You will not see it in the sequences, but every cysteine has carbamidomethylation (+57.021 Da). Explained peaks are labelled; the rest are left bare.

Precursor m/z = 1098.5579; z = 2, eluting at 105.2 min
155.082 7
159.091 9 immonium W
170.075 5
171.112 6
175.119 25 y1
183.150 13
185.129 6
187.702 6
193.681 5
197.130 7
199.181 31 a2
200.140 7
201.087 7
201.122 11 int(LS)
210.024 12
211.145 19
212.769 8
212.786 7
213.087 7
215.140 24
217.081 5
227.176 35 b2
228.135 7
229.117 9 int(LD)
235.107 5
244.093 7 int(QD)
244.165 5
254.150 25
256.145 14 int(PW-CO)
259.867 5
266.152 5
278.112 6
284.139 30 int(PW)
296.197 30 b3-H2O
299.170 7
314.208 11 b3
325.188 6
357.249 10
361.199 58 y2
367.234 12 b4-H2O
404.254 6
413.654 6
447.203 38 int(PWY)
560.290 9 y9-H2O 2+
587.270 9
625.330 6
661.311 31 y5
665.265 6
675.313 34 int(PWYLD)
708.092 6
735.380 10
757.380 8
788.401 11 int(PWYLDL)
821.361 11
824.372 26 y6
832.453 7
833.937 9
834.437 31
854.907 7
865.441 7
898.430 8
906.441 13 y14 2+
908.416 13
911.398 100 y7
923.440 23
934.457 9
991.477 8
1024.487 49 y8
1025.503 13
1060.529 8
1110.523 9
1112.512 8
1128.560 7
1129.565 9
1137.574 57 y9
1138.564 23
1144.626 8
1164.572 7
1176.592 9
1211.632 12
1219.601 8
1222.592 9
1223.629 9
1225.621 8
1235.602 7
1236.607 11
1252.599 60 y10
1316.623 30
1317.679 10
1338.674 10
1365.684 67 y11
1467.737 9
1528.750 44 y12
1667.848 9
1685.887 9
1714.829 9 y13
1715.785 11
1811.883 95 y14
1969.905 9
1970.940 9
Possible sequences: {"ILSAPWYLDLISYGQDWR": "99%"}
Chemical formula: C105H150N24O28
Calculated mass: 2195.1051 Da
Matched intensity: 57%
Bonds covered: 14 of 17
Protein's organism: Homo sapiens
Observed mass: 2195.101 Da
Order not shown by the fragments: G14-D16

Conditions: The specimen is from Homo sapiens. Sample conditions: material: lung tissue; clinical group: lung adenocarcinoma tumor; method: nanoLC-MS/MS, Q Exactive Plus, data-dependent, label-free. Method used for fragmentation: HCD.